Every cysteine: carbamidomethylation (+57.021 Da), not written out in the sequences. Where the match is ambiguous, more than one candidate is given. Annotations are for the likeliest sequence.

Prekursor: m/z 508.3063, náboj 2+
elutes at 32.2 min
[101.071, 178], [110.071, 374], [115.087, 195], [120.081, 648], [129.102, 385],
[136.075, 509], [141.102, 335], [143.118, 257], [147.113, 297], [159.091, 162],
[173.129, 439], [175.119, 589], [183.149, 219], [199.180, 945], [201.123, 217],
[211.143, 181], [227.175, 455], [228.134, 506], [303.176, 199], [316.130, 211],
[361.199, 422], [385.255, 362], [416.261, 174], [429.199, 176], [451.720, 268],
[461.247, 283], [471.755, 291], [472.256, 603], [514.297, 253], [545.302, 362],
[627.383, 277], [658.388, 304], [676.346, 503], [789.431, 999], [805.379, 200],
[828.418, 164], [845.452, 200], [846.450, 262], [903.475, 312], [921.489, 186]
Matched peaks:
147.113 y1
676.346 y6
789.431 y7
227.175 b2
129.102 y1-H2O
199.180 a2
429.199 internal-LGEE
Candidate peptides:
* ILLGEELTK (0.60)
* LLLCLDLR (0.05)
* none of these (0.35)
Different peptides fit this precursor.

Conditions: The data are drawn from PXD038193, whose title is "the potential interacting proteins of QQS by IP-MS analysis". Sample from Arabidopsis thaliana. Sample details: material: anthers; time: flower stage 12-15; genotype: QQS overexpression (35S:QQS-Flag); extract: anti-FLAG immunoprecipitation. The proteins were cleaved with trypsin. Acquisition: HCD on LTQ.